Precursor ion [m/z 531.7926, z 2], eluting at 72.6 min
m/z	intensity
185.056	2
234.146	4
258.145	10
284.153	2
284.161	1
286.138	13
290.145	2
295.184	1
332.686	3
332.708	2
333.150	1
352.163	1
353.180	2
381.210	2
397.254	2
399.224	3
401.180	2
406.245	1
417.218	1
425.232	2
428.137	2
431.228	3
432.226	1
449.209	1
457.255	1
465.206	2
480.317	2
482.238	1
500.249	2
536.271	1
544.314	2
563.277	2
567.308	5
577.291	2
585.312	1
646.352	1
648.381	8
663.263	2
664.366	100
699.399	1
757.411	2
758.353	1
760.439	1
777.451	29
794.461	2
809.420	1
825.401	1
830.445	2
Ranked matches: {"DGLIPSVFSK": 0.99}
Mods: none | Formula: C49H79N11O15 | Error: -4.8 ppm | Intensity explained: 75% | Bond coverage: 5 of 9 | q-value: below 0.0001 | Protein: Basic amino acid/polyamine antiporter, APA family (SAMN05444388_11360, A0A1M5U9L9) | Location: 357-366 | Residues whose order the peaks leave open: D1-L3, S6-V7, S9-K10
Explained peaks:
y2: 234.146
y3: 381.210
y5: 567.308
y5++: 284.161
y6: 664.366
y6++: 332.686
y7: 777.451
b3: 286.138
b4: 399.224
y6-H2O: 646.352
y7-NH3: 760.439
a3: 258.145
internal PSVF: 431.228

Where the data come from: The sample under study is from Flavobacterium johnsoniae. The sample: medium: CYE medium. The digesting enzyme was trypsin. MS used: timsTOF Pro.